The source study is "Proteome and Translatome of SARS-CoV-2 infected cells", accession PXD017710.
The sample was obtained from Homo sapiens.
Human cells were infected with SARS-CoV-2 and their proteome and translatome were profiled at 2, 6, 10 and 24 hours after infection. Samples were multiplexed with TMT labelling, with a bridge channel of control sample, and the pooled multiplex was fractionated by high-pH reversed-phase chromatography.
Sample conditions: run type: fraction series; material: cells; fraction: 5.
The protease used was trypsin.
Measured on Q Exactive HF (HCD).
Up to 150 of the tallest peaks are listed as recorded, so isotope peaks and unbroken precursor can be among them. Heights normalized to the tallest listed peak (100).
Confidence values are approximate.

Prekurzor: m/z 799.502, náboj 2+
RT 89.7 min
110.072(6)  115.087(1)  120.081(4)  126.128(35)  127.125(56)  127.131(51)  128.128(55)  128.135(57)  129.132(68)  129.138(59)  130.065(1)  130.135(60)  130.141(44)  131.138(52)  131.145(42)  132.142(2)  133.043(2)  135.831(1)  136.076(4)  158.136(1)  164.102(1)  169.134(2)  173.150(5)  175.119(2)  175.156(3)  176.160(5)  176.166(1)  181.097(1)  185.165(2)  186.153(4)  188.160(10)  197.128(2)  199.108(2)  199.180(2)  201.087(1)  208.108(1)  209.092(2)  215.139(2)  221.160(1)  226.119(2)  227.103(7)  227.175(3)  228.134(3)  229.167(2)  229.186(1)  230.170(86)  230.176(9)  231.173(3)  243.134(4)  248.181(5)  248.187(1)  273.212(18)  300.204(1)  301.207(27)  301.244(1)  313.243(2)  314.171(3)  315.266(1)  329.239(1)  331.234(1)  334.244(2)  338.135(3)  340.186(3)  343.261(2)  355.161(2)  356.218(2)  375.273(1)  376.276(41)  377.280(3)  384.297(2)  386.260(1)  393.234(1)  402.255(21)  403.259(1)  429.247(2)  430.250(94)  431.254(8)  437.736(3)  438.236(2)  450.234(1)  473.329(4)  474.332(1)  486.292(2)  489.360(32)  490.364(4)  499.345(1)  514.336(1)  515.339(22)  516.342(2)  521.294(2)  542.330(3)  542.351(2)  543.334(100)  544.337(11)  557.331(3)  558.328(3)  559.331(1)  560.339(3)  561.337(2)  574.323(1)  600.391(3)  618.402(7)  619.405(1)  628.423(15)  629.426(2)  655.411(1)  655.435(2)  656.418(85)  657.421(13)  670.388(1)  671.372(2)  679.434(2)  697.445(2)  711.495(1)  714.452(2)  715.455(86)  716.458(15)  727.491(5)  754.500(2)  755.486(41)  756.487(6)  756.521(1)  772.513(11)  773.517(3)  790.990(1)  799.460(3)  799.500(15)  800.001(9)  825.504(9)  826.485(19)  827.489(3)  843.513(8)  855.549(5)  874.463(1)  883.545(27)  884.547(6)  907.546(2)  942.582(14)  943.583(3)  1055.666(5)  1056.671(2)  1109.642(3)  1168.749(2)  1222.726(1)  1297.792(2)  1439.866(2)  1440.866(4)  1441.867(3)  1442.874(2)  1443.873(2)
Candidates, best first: {"(+229.16)-AELIVQPELK(+229.16)": "99%"}
Modifications: a TMT 6/10/11-plex tag on the N-terminus and a TMT 6/10/11-plex tag on K10 | Formula: C68[13C]8H130N14[15N]2O20 | Calculated monoisotopic mass: 1596.9856 Da | Intensity explained: 89% | Source protein: Desmoplakin (DSP, P15924) | Protein's organism: Homo sapiens | Observed mass: 1596.989 Da | Order not shown by the fragments: none
Identified fragments: 376.276 = y1; 489.360 = y2; 618.402 = y3; 715.455 = y4; 843.513 = y5; 942.582 = y6; 1055.666 = y7; 1168.749 = y8; 1297.792 = y9; 301.207 = b1; 430.250 = b2; 543.334 = b3; 656.418 = b4; 755.486 = b5; 883.545 = b6; 1109.642 = b8; 1222.726 = b9; 600.391 = y3-H2O; 697.445 = y4-H2O; 825.504 = y5-H2O; 826.485 = y5-NH3; 273.212 = a1; 402.255 = a2; 515.339 = a3; 628.423 = a4; 727.491 = a5; 855.549 = a6; 790.990 = parent-NH3^2; 799.500 = parent^2; 199.108 = int PE-CO; 199.180 = int LI-CO; 209.092 = int PE-H2O; 215.139 = int EL-CO; 226.119 = int QP; 227.103 = int PE; 227.175 = int LI; 228.134 = int VQ; 243.134 = int EL; 340.186 = int PEL; 355.161 = int QPE; 356.218 = int ELI; 230.170 = intact tag; 126.128 = reporter ion; 127.125 = reporter ion; 127.131 = reporter ion; 128.128 = reporter ion; 128.135 = reporter ion; 129.132 = reporter ion; 129.138 = reporter ion; 130.135 = reporter ion; 130.141 = reporter ion; 131.138 = reporter ion; 131.145 = reporter ion; 132.142 = reporter ion iso1; 231.173 = intact tag iso1; 377.280 = y1 iso1; 403.259 = a2 iso1; 431.254 = b2 iso1; 490.364 = y2 iso1; 516.342 = a3 iso1; 544.337 = b3 iso1; 619.405 = y3 iso1; 629.426 = a4 iso1; 657.421 = b4 iso1; 716.458 = y4 iso1; 756.487 = b5 iso1; 800.001 = parent^2 iso1; 827.489 = y5-NH3 iso1; 884.547 = b6 iso1; 943.583 = y6 iso1; 1056.671 = y7 iso1